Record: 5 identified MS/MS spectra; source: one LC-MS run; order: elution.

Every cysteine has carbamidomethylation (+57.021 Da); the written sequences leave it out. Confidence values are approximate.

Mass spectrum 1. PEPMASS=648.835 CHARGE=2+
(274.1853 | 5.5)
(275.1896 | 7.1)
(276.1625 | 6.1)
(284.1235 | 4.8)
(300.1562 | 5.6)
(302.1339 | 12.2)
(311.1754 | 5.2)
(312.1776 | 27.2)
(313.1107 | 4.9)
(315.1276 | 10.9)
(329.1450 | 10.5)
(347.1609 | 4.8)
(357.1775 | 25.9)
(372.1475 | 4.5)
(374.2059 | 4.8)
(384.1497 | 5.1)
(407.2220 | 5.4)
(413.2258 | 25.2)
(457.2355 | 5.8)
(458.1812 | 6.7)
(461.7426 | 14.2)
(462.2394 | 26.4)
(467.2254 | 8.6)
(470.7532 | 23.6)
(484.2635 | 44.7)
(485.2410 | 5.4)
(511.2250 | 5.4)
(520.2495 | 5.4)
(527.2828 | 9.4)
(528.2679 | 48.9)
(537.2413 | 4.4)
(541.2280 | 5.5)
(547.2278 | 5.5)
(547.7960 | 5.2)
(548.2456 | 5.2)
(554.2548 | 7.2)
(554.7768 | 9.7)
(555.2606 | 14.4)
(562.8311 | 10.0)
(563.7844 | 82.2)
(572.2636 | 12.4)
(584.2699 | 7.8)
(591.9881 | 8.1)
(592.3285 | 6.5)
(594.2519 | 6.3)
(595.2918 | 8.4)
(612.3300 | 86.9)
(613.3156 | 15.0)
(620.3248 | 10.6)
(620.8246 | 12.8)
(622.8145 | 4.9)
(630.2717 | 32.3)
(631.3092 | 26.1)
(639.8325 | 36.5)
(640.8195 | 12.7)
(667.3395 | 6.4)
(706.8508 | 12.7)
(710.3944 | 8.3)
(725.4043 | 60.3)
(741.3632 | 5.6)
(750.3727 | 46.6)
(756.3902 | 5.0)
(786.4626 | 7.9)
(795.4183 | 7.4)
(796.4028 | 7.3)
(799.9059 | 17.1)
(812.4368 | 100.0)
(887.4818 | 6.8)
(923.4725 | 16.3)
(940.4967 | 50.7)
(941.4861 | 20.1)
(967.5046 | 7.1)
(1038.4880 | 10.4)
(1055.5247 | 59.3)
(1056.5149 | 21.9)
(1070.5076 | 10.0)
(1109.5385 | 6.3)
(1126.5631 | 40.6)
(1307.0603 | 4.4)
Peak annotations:
ion	m/z
y2	312.1776
y3	413.2258
y4	484.2635
y5	612.3300
y6	725.4043
y7	812.4368
y8	940.4967
y8++	470.7532
y9	1055.5247
y9++	528.2679
y10	1126.5631
y10++	563.7844
y11++	620.3248
b4	357.1775
b5	485.2410
b6	572.2636
y5-NH3	595.2918
y7-NH3	795.4183
y8-NH3	923.4725
y8-H2O++	461.7426
y8-NH3++	462.2394
y9-NH3	1038.4880
y10-NH3	1109.5385
y10-H2O++	554.7768
b5-H2O	467.2254
b6-H2O	554.2548
b7-H2O	667.3395
p-H2O++	639.8325
internal-LAD	300.1562
internal-ADQ	315.1276
y11++ isotope	620.8246
Peptide: GLADQSIQATHR [99%]
Organism: Myxococcus xanthus

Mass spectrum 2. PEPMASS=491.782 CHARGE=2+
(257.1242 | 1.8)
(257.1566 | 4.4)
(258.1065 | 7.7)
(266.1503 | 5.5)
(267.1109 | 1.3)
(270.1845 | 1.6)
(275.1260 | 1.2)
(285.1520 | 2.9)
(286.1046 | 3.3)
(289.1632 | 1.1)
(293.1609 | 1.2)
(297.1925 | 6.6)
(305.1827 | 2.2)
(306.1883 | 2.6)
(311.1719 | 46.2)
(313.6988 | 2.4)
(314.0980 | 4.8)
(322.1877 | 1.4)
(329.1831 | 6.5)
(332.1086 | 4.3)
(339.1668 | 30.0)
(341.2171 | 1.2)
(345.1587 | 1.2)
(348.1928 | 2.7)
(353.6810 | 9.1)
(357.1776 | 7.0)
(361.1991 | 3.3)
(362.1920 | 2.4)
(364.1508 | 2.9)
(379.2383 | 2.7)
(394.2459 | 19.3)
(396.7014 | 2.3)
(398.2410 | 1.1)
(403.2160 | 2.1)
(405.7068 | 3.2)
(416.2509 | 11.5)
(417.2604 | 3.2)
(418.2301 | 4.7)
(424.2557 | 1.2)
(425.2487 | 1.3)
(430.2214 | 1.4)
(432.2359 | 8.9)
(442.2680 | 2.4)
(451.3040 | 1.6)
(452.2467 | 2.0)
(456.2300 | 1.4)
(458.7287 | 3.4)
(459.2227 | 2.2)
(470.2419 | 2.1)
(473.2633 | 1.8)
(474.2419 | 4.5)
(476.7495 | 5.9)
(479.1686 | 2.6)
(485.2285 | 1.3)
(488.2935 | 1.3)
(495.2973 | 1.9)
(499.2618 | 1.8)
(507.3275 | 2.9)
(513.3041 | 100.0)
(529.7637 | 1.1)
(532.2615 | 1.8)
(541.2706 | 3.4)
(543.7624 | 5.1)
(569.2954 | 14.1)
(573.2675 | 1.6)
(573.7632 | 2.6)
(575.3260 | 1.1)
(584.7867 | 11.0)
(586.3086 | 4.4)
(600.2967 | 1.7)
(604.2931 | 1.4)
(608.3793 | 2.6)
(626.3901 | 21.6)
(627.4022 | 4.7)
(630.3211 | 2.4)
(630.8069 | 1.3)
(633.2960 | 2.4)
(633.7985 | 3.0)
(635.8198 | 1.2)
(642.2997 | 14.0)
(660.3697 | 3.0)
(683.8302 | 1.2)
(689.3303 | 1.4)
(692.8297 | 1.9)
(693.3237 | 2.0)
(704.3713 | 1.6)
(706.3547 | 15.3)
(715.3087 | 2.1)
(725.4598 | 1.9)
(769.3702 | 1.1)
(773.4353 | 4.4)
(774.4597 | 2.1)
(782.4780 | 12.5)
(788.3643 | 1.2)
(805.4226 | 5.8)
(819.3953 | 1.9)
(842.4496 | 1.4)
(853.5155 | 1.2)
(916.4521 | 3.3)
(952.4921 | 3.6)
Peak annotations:
ion	m/z
y4	416.2509
y5	513.3041
y5++	257.1566
y6	626.3901
y6++	313.6988
y7	725.4598
y8	782.4780
y9	853.5155
b3	258.1065
b4	357.1776
y4-H2O	398.2410
y5-H2O	495.2973
y6-H2O	608.3793
y6-NH3++	305.1827
b4-H2O	339.1668
b5-H2O	452.2467
a4	329.1831
internal-PPA	266.1503
internal-PAK	297.1925
internal-AGVL	341.2171
internal-PPAK	394.2459
Peptide: EAGVLPPAKT [99%]
Organism: Myxococcus xanthus
Probably co-isolated: RICVGHSFELAEHPDESANRK, 5+, precursor 491.24. Ions: y3 417.2604, b3 430.2214, y4 488.2935, y5 575.3260, y6 704.3713, y7 819.3953, y8 916.4521

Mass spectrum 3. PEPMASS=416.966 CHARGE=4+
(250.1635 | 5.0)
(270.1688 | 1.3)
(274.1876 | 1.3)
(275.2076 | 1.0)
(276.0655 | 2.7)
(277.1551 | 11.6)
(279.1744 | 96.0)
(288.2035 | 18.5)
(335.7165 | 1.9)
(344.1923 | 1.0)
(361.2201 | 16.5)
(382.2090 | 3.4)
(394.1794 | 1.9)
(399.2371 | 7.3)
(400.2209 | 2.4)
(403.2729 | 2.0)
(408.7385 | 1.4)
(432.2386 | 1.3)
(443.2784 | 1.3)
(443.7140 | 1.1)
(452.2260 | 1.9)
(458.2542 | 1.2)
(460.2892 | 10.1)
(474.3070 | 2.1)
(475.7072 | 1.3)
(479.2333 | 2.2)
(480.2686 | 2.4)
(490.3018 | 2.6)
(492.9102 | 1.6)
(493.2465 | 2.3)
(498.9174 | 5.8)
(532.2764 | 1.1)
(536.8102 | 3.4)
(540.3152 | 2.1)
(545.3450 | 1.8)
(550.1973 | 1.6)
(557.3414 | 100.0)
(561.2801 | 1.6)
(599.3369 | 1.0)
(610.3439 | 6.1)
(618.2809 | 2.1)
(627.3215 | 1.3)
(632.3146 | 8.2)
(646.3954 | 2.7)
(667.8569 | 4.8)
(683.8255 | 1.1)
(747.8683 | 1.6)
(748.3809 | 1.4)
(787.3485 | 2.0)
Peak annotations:
ion	m/z
y2	275.2076
y5	474.3070
y6	545.3450
y9++	480.2686
y10++	536.8102
y11++	610.3439
y12++	667.8569
y13++	747.8683
y13+++	498.9174
Peptide: AVCDFIREEAAGAKK [90%]
Organism: Myxococcus xanthus

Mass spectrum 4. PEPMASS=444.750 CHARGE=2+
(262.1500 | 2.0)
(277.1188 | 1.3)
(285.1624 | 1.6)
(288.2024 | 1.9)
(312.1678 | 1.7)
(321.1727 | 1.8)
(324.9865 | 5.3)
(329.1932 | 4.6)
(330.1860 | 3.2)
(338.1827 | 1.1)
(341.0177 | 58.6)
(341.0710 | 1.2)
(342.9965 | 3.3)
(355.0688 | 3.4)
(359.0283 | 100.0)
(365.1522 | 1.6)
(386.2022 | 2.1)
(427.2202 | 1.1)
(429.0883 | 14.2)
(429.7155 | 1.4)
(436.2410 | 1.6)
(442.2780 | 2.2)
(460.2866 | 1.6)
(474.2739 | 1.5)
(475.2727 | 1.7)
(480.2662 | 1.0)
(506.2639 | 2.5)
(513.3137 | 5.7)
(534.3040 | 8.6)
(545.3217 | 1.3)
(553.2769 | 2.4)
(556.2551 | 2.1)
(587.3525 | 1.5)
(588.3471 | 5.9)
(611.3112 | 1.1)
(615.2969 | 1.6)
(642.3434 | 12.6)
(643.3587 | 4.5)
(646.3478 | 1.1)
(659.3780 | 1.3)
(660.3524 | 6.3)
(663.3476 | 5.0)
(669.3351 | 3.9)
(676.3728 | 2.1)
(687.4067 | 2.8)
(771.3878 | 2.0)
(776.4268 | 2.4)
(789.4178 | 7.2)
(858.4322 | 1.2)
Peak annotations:
ion	m/z
y3	329.1932
y4	442.2780
y5	513.3137
y7	789.4178
y3-NH3	312.1678
p-NH3++	436.2410
Peptide: VFEALGPR [90%]
Organism: Myxococcus xanthus

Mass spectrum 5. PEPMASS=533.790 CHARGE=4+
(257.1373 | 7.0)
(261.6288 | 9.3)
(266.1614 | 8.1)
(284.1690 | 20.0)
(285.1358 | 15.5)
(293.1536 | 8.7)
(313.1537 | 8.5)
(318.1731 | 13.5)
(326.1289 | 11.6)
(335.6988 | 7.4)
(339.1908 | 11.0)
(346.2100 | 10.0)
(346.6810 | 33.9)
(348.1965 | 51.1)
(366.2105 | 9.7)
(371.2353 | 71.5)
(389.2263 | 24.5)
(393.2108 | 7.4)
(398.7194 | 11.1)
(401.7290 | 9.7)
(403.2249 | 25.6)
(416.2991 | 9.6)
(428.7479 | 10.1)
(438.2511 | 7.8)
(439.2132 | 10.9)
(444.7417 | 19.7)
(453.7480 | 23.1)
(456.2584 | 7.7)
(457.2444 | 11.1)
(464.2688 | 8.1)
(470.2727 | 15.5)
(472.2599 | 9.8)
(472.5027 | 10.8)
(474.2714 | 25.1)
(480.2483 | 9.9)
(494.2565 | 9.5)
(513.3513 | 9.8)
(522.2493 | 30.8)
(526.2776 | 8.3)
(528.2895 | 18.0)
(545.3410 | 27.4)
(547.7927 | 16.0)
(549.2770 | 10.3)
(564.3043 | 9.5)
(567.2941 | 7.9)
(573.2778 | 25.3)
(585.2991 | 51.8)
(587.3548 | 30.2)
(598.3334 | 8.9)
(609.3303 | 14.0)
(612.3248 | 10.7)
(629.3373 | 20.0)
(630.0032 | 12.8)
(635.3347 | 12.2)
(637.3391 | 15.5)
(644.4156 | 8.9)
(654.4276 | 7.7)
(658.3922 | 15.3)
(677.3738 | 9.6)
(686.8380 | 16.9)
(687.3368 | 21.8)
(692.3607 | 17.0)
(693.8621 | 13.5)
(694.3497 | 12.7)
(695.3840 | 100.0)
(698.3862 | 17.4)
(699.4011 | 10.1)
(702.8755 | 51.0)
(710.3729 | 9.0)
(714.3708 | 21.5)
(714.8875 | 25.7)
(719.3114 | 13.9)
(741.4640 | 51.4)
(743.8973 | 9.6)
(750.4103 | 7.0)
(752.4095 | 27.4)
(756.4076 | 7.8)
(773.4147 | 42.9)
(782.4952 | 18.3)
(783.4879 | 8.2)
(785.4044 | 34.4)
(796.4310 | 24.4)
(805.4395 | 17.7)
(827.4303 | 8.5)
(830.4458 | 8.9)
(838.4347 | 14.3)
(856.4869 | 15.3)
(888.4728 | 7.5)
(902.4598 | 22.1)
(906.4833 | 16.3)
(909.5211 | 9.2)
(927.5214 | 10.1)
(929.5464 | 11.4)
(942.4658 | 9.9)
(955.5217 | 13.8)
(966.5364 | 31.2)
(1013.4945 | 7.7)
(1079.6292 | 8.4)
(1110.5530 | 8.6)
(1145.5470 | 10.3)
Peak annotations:
ion	m/z
y3	416.2991
y4	545.3410
y5	644.4156
y6	741.4640
y6++	371.2353
y7	856.4869
y7++	428.7479
y8	927.5214
y8++	464.2688
y10++	564.3043
y15++	838.4347
y17+++	629.3373
y8-H2O	909.5211
b13-H2O++	687.3368
b15-H2O++	785.4044
Peptide: FVPLKDGTFAEADPVEIKR [99%]
Organism: Myxococcus xanthus
Probably co-isolated: NKLNDLEDALQQAK, 3+, precursor 533.95. Ions: y3 346.2100, b4 470.2727, b5 585.2991, y5 587.3548, y6 658.3922, b6 698.3862, y7 773.4147, b7 827.4303, y8 902.4598, b9 1013.4945

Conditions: Organism: Myxococcus xanthus DK 1622. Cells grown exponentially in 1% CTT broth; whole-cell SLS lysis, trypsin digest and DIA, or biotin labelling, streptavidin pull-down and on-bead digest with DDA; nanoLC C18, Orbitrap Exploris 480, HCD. Conditions of this sample: strain: DK1622 background; material: cells. Protease: trypsin. Mass spectrometer Orbitrap Exploris 480, fragmentation HCD.